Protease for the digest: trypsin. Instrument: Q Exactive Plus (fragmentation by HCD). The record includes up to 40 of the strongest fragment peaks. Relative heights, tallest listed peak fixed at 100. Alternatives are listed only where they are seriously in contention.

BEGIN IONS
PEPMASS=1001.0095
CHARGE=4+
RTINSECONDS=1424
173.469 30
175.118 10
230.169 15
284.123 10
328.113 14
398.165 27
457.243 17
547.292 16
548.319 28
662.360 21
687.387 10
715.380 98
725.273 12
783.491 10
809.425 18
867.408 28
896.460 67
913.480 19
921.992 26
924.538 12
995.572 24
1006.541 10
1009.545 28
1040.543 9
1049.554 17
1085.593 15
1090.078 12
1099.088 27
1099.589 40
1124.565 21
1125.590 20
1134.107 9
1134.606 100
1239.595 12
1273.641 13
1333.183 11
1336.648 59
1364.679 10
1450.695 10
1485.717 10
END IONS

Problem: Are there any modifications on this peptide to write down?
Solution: Yes - a TMT 6/10/11-plex tag on the N-terminus and a TMT 6/10/11-plex tag on K14.

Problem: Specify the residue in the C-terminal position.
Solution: R (arginine).

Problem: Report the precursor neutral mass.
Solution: The calculation (m/z − 1.00728) × 4 returns 4000.009 Da.

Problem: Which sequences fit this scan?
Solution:
1. (+229.16)-TESPAPTSTATPDK(+229.16)PASVAPGENPDDISFNPYIR (almost certain)

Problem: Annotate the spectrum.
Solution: 175.118 y1, 230.169 whole tag, 284.123 int. PGE, 328.113 int. PDD, 398.165 int. PGEN, 547.292 b3, 548.319 y4, 662.360 y5, 687.387 a5, 715.380 b5, 809.425 y6, 867.408 y15++, 896.460 y7, 913.480 b7, 921.992 b14++, 1009.545 y8, 1040.543 b17-H2O++, 1049.554 b17++, 1090.078 b18-H2O++, 1099.088 b18++, 1099.589 b18++ isotope, 1124.565 y9, 1134.606 b19++, 1239.595 y10, 1273.641 b11, 1333.183 b23++, 1336.648 y11, 1364.679 y23++, 1450.695 y12, 1485.717 b13